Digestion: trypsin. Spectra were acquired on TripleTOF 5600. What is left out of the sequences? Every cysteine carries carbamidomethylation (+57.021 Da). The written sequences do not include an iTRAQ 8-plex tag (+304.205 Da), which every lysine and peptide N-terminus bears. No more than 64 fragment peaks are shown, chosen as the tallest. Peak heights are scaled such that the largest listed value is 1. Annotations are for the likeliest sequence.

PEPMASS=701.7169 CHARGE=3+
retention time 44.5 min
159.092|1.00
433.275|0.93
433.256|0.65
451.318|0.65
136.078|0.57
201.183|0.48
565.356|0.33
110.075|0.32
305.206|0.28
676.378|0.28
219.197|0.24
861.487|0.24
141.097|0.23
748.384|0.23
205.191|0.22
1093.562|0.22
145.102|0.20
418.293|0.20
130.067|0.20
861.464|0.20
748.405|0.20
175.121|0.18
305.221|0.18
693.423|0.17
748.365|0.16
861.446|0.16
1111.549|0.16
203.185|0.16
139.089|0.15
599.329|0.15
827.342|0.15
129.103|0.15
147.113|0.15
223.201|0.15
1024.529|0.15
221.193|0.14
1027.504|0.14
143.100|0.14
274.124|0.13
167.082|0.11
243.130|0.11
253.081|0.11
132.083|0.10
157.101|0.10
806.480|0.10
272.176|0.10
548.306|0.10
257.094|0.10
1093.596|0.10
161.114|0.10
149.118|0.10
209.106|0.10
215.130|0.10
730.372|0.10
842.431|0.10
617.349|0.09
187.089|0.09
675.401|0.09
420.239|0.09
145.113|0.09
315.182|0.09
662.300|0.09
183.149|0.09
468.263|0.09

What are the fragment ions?
  136.078 Y immonium
  159.092 W immonium
  433.275 b1
  451.318 y1
  565.356 y2
  617.349 b3
  693.423 y3
  730.372 b4-H2O
  748.405 b4
  861.487 b5
  1024.529 b6
  1093.562 b7-H2O

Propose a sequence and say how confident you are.
QPSMIYSWIQNK [very high]

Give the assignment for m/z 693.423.
m/z 693.423 is identified as y3, representing the last 3 residues (QNK), charge 1+.

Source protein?
Nucleoporin NDC1 (NDC1, A0ABI7Y6N6), residues 614 to 625.